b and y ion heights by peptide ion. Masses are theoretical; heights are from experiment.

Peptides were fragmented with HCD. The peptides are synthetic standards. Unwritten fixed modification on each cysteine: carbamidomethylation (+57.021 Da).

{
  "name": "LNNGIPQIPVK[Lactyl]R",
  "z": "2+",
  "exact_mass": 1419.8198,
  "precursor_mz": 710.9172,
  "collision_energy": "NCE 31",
  "MZ": [175.119, 228.134, 342.177, 375.235, 399.199, 455.279, 474.303, 511.821, 512.283, 571.356, 609.336, 654.375, 684.440, 737.394, 812.499, 850.478, 909.552, 1022.636, 1079.657, 1193.700, 1307.743],
  "y": [11, 9, 2, 5, 21, 5, 3, 1, 3, 15, 1, 1, 3, 1, 1, 1, 100, 2, 2, 3, 1],
  "label": ["y1+", "b2+", "b3+", "y2+", "b4+", "y7++", "y3+", "y8++", "b5+", "y4+", "b6+", "y11++", "y5+", "b7+", "y6+", "b8+", "y7+", "y8+", "y9+", "y10+", "y11+"]
}

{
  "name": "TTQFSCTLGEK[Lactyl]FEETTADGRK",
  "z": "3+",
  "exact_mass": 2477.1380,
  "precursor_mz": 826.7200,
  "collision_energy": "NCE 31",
  "MZ": [147.113, 203.103, 238.135, 331.161, 360.235, 374.701, 439.222, 475.262, 546.299, 565.262, 647.347, 677.336, 736.840, 741.857, 748.395, 770.368, 826.910, 877.434, 877.437, 1006.480, 1059.962, 1153.548, 1189.052, 1353.664, 1482.707, 1539.729, 1652.813],
  "y": [29, 36, 3, 27, 27, 3, 5, 18, 15, 4, 14, 14, 1, 1, 20, 34, 100, 15, 15, 25, 2, 22, 1, 7, 10, 11, 1],
  "label": ["y1+", "b2+", "y4++", "b3+", "y3+", "y7++", "y8++", "y4+", "y5+", "b5+", "y6+", "y11++", "b12++", "y12++", "y7+", "y13++", "y14++", "y15++", "y8+", "y9+", "b18++", "y10+", "y20++", "y11+", "y12+", "y13+", "y14+"]
}

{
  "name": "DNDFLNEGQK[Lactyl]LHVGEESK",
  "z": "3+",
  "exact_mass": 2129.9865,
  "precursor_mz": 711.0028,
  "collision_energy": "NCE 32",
  "MZ": [147.113, 230.077, 234.145, 345.104, 393.193, 492.173, 549.251, 549.793, 642.333, 648.320, 706.854, 742.344, 763.876, 785.379, 820.418, 848.342, 893.952, 1226.638],
  "y": [100, 34, 26, 90, 10, 9, 43, 12, 24, 19, 8, 4, 46, 60, 57, 5, 20, 7],
  "label": ["y1+", "b2+", "y2+", "b3+", "y7++", "b4+", "y5+", "y9++", "y11++", "y6+", "y12++", "b12++", "y13++", "y7+", "y14++", "b7+", "y15++", "y10+"]
}

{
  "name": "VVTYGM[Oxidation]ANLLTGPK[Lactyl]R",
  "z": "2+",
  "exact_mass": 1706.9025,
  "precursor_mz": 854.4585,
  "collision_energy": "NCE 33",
  "MZ": [175.119, 199.144, 300.192, 472.288, 520.277, 529.309, 630.357, 667.312, 738.349, 743.441, 852.392, 856.525, 965.476, 970.568, 1041.605, 1188.641, 1245.662, 1408.725, 1509.773],
  "y": [28, 51, 31, 22, 3, 81, 100, 3, 2, 81, 4, 36, 7, 62, 69, 16, 66, 21, 22],
  "label": ["y1+", "b2+", "b3+", "y3+", "b5+", "y4+", "y5+", "b6+", "b7+", "y6+", "b8+", "y7+", "b9+", "y8+", "y9+", "y10+", "y11+", "y12+", "y13+"]
}

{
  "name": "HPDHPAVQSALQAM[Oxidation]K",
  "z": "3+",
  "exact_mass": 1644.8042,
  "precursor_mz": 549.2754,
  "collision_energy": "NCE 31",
  "MZ": [147.113, 235.119, 244.106, 292.632, 294.148, 328.151, 339.186, 350.146, 365.185, 377.685, 441.714, 446.731, 487.205, 493.244, 520.749, 577.291, 580.311, 606.328, 641.320, 648.840, 655.295, 677.365, 706.354, 754.363, 754.880, 764.397, 882.422, 892.456, 991.524, 1040.491, 1062.561, 1159.614],
  "y": [27, 43, 9, 21, 14, 100, 9, 8, 16, 16, 28, 6, 83, 14, 8, 12, 5, 13, 3, 3, 9, 10, 7, 19, 5, 20, 1, 13, 13, 2, 1, 3],
  "label": ["y1+", "b2+", "b4++", "b5++", "y2+", "b6++", "y6++", "b3+", "y3+", "b7++", "b8++", "y8++", "b4+", "y4+", "b10++", "b11++", "y11++", "y5+", "b12++", "y12++", "b6+", "y6+", "y13++", "b7+", "y14++", "y7+", "b8+", "y8+", "y9+", "b10+", "y10+", "y11+"]
}

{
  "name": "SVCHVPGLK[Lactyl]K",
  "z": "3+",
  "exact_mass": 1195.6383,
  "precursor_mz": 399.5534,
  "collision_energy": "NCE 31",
  "MZ": [147.113, 187.108, 307.697, 347.229, 369.174, 425.761, 460.313, 484.197, 517.334, 525.774, 583.266, 614.387, 713.456, 737.340, 850.515],
  "y": [68, 27, 56, 39, 2, 9, 14, 1, 34, 16, 4, 100, 18, 2, 1],
  "label": ["y1+", "b2+", "y5++", "y2+", "b7++", "y7++", "y3+", "b4+", "y4+", "b9++", "b5+", "y5+", "y6+", "b7+", "y7+"]
}

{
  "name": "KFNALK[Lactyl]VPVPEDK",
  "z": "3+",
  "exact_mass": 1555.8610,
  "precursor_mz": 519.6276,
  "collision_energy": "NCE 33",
  "MZ": [147.113, 244.621, 262.140, 276.171, 342.682, 387.729, 390.214, 391.182, 392.216, 461.251, 485.790, 488.235, 574.335, 587.304, 684.356, 774.451, 783.425, 873.519, 983.541],
  "y": [3, 2, 19, 1, 5, 5, 2, 3, 1, 4, 1, 100, 19, 5, 42, 23, 5, 9, 1],
  "label": ["y1+", "y4++", "y2+", "b2+", "y6++", "b6++", "b3+", "y3+", "y7++", "b4+", "b8++", "y4+", "b5+", "y5+", "y6+", "b6+", "y7+", "b7+", "y8+"]
}

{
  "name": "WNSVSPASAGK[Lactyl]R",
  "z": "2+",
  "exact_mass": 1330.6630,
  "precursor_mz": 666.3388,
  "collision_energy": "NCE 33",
  "MZ": [175.119, 301.130, 375.235, 379.711, 388.162, 423.227, 432.257, 487.230, 503.294, 573.299, 574.262, 590.326, 661.363, 758.416, 845.448, 944.516, 1031.548, 1145.591, 1157.559],
  "y": [12, 21, 1, 7, 15, 3, 6, 1, 5, 1, 1, 10, 8, 95, 100, 26, 60, 17, 1],
  "label": ["y1+", "b2+", "y2+", "y7++", "b3+", "y8++", "y3+", "b4+", "y4+", "y11++", "b5+", "y5+", "y6+", "y7+", "y8+", "y9+", "y10+", "y11+", "b11+"]
}

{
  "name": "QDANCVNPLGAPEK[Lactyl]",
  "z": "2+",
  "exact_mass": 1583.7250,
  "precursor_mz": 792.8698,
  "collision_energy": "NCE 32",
  "MZ": [244.093, 315.130, 348.177, 429.173, 445.229, 516.266, 573.288, 686.372, 783.425, 897.468, 996.536, 1140.510, 1270.610, 1341.647],
  "y": [29, 12, 11, 18, 100, 41, 23, 12, 39, 41, 23, 3, 4, 1],
  "label": ["b2+", "b3+", "y2+", "b4+", "y3+", "y4+", "y5+", "y6+", "y7+", "y8+", "y9+", "b11+", "y11+", "y12+"]
}